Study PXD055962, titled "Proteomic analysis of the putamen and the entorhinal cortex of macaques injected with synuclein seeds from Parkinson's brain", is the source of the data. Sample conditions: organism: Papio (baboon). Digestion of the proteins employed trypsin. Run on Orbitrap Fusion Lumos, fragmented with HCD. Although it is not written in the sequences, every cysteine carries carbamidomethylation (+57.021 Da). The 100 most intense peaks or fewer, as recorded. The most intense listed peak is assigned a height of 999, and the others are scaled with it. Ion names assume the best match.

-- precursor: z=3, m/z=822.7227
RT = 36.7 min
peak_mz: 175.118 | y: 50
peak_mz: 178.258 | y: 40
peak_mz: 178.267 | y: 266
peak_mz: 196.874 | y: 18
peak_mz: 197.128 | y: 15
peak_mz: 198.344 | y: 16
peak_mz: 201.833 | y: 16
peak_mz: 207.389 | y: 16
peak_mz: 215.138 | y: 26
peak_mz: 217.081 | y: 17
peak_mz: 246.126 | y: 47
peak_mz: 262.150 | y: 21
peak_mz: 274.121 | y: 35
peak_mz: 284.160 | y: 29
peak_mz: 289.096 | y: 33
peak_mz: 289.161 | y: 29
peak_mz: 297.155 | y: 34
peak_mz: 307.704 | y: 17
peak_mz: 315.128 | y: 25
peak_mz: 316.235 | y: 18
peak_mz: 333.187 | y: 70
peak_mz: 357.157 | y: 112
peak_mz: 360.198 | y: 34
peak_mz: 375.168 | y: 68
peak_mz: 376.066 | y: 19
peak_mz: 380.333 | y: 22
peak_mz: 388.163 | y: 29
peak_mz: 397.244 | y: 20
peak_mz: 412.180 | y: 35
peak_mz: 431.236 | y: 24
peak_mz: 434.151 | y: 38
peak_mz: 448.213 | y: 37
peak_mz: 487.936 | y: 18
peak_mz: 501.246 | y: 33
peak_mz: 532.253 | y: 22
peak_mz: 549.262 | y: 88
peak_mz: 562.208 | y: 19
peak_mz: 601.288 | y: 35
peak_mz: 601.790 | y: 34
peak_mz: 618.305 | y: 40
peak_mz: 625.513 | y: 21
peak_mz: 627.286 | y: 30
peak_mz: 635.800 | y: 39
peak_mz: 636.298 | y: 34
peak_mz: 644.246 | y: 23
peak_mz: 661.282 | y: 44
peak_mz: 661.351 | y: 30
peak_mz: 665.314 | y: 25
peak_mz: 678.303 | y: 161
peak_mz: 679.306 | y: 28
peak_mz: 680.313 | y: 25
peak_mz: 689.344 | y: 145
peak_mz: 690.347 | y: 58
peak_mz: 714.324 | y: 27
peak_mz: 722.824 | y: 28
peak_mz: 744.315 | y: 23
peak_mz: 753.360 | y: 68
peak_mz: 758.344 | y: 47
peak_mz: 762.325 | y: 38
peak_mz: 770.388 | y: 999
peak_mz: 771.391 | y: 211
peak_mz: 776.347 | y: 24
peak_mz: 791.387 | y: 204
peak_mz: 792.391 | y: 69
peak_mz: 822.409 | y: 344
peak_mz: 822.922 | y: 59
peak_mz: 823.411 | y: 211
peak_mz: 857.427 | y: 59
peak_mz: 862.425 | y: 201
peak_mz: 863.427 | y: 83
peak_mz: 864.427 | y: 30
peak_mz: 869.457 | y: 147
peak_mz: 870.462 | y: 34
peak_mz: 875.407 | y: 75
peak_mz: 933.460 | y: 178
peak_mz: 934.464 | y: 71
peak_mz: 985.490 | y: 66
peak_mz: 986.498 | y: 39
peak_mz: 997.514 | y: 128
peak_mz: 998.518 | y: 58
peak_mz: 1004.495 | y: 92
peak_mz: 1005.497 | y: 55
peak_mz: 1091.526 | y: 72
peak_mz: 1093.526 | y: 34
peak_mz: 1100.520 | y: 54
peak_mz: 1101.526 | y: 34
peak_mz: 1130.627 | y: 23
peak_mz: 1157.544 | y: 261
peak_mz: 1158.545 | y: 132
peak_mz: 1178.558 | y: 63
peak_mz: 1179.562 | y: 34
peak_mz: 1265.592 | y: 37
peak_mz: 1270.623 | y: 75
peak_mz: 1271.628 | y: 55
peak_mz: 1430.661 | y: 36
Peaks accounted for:
mz,ion
175.118,y1
262.150,y2
297.155,internal PAQ
315.128,internal AQD
333.187,y3
412.180,internal PAQD
448.213,y4
549.262,y5
601.288,b12^2+
601.790,b12^2+ M+1
618.305,b6
635.800,b13-18^2+
636.298,b13-18^2+ M+1
661.282,y6-17
661.351,a7
678.303,y6
679.306,y6 M+1
680.313,y6 M+2
689.344,b7
690.347,b7 M+1
722.824,b15-18^2+
758.344,b16-18^2+
791.387,y7
792.391,y7 M+1
857.427,b9
862.425,y8
863.427,y8 M+1
864.427,y8 M+2
933.460,y9
934.464,y9 M+1
985.490,b10
986.498,b10 M+1
1004.495,y10
1005.497,y10 M+1
1091.526,y11
1100.520,b11
1101.526,b11 M+1
1178.558,y12
1179.562,y12 M+1
1265.592,y13
Candidates, best first: {"KLSSSDAPAQDTSSSAAALETDASR": "almost certain, 99%"}
Calculated monoisotopic mass: 2465.1518 Da
Precursor mass error: -2.2 ppm
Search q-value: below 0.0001
Protein: Kinesin-like protein KIF21A (KIF21A, A0A2I3N9H1)
Position in protein: 851-875